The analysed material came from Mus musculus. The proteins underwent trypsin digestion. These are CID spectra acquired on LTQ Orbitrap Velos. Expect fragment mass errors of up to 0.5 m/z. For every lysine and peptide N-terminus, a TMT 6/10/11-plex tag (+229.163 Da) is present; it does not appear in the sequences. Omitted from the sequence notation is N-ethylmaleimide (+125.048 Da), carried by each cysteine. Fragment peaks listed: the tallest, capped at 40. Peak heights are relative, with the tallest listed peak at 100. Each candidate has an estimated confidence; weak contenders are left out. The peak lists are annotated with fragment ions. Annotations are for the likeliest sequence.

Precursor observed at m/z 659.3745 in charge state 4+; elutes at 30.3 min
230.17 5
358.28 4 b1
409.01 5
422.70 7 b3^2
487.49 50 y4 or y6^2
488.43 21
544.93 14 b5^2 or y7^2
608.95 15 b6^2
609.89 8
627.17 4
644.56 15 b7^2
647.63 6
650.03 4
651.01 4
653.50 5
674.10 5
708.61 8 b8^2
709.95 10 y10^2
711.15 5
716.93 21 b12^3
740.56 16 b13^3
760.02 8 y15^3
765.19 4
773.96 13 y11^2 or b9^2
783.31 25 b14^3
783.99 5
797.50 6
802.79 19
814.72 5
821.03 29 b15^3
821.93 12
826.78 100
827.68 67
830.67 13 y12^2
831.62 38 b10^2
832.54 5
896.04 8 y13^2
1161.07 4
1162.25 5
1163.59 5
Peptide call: QKEMLQAQMDKEAQIR
Assignment confidence: almost certain
Chemical formula: C104[13C]12H199N28[15N]3O33S2
Mass error: +3.3 ppm
Share of listed intensity explained: 49%
Backbone bonds with an ion: 11 of 15
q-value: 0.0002